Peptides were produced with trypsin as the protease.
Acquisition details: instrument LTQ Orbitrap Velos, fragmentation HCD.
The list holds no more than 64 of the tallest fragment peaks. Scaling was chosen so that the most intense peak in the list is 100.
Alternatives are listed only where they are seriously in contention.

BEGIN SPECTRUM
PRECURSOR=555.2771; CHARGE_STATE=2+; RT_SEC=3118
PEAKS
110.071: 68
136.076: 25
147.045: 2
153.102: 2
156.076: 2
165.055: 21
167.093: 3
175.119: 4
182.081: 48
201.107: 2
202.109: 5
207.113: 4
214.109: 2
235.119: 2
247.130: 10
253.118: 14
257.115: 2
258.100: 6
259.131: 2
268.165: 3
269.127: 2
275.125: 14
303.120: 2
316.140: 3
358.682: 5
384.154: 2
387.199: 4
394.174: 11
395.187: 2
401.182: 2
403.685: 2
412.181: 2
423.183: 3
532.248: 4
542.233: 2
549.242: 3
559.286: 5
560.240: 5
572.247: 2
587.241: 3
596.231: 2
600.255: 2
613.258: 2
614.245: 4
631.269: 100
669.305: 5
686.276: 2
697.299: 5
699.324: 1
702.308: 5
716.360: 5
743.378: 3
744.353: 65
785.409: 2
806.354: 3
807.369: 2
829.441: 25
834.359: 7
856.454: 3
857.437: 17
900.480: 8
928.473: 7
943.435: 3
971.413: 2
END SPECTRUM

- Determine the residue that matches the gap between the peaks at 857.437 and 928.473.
  gap=71.036; residue=alanine (A); residue mass=71.037

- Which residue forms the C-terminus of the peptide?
  Residue: tyrosine (Y).

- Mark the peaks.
  631.269 → b5
744.353 → b6
182.081 → y1
136.076 → imm(Y)
829.441 → a7
857.437 → b7
253.118 → y2
900.480 → a8
928.473 → b8
716.360 → a6
387.199 → b3
614.245 → b5-NH3
316.140 → b5++
613.258 → b5-H2O

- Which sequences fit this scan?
  TEREDLIAY [secure]

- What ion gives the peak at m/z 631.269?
  Peak at m/z 631.269, assigned b5: the first 5 residues (TERED), charge 1+.

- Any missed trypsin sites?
  Total missed: 1 (after R3).

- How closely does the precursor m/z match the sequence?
  Since the calculated m/z is 555.2773, the error works out to -0.4 ppm.